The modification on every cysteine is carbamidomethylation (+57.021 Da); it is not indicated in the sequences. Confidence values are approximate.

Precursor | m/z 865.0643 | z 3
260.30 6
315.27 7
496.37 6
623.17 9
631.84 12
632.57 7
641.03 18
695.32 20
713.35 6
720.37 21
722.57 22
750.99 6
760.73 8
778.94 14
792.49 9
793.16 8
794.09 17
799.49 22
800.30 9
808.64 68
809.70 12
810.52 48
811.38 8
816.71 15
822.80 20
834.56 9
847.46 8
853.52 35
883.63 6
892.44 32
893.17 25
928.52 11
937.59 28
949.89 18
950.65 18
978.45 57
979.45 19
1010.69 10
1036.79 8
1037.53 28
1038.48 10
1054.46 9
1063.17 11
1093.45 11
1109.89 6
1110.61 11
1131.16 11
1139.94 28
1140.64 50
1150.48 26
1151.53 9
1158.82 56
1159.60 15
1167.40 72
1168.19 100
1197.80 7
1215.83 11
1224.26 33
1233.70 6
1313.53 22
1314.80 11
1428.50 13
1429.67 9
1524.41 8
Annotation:
| m/z | ion |
|---|---|
| 260.30 | y2 |
| 720.37 | y6 |
| 834.56 | y7 |
| 978.45 | y9 |
| 1093.45 | y10 |
| 1150.48 | y11 |
| 1313.53 | y12 |
| 1428.50 | y13 |
| 892.44 | y17^2+ |
| 949.89 | y18^2+ |
| 1139.94 | y21^2+ |
| 1197.80 | y22^2+ |
| 315.27 | b3 |
| 695.32 | b6 |
| 1037.53 | b10 |
| 641.03 | b12^2+ |
| 722.57 | b13^2+ |
| 750.99 | b14^2+ |
| 808.64 | b15^2+ |
| 937.59 | b18^2+ |
| 1036.79 | b20^2+ |
| 1109.89 | b21^2+ |
| 1167.40 | b22^2+ |
| 1224.26 | b23^2+ |
| 883.63 | y17-H2O^2+ |
| 1131.16 | y21-H2O^2+ |
| 631.84 | b12-H2O^2+ |
| 713.35 | b13-H2O^2+ |
| 799.49 | b15-H2O^2+ |
| 928.52 | b18-H2O^2+ |
| 778.94 | y14^2+ or b22^3+ |
| 979.45 | y9 M+1 |
| 1038.48 | b10 M+1 |
| 1151.53 | y11 M+1 |
| 1429.67 | y13 M+1 |
Best candidate: KADHQDDGGIKDYGDGSNPTFDIK
Posterior probability: 99%
Other candidates: nothing close
Modified residues: none
Error: -0.7 ppm
Matched intensity: 55%
Bonds covered: 16 of 23
Protein match: Translation machinery-associated protein 46 (TMA46, Q12000)
Protein's organism: Saccharomyces cerevisiae
Measured neutral mass: 2592.171 Da
Order taken from the database: K1-A2, H4-D6, G8-I10, G16-S17, P19-T20

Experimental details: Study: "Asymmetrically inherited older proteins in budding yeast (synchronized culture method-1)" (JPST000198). The sample was obtained from Saccharomyces cerevisiae. Conditions of this sample: material: daughter cells; treatment: alpha-factor synchronization; time: one cell cycle after G1 release; fraction: fraction 3. For digestion, trypsin was used. Instrument for these spectra: LTQ Orbitrap. Expect fragment mass errors of up to 0.5 m/z.